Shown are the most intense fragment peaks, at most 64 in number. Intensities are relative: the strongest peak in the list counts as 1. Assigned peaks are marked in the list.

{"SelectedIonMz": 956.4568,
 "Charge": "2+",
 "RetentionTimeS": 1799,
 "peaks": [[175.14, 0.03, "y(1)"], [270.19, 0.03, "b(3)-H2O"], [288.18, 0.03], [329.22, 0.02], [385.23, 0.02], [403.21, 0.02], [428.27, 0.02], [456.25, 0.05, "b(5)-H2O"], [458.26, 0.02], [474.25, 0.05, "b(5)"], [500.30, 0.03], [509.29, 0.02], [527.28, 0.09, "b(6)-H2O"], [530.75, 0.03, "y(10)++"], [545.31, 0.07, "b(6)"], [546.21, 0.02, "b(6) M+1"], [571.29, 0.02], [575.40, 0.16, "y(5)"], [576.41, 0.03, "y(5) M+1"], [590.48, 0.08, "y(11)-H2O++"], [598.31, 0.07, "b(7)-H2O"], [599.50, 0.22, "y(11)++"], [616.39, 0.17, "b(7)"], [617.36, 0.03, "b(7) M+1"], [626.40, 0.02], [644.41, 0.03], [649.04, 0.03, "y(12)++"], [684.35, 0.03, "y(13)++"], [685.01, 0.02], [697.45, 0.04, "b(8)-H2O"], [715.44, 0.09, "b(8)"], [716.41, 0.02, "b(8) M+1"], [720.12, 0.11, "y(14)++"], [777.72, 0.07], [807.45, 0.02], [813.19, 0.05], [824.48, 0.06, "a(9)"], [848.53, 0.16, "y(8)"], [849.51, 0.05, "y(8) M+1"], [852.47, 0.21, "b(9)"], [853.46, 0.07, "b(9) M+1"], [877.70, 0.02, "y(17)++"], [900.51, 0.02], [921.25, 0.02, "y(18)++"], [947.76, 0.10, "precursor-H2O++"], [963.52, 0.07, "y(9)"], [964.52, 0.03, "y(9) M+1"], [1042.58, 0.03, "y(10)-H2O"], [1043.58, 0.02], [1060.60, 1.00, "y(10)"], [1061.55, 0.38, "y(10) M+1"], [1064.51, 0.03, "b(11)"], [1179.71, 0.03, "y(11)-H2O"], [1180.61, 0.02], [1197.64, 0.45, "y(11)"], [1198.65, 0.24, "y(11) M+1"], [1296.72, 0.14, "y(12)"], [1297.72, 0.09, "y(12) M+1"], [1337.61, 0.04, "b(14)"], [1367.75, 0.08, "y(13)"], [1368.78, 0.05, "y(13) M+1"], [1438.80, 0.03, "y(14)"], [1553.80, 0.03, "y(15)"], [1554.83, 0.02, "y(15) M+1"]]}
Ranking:
1) ASEADAAVHPDASDLSSLR (99%)
PTMs: none; Molecular formula: C78H126N24O32; Intensity explained: 91%; Bonds covered: 12 of 18; Measured neutral mass: 1910.899 Da; Residues the ladder does not order: E3-A4, A12-D14, L15-L18

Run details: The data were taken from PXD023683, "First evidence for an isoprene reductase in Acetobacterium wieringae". Experimental condition: organism: enrichment culture (Acetobacterium wieringae and Comamonas sp.); material: cells; medium: H2/bicarbonate minimal medium; treatment: no isoprene; time: 10 days. The enzyme used for digestion was trypsin. Setup: Orbitrap Fusion Lumos, HCD. Fragment masses are of low resolution, good to about 0.5 m/z.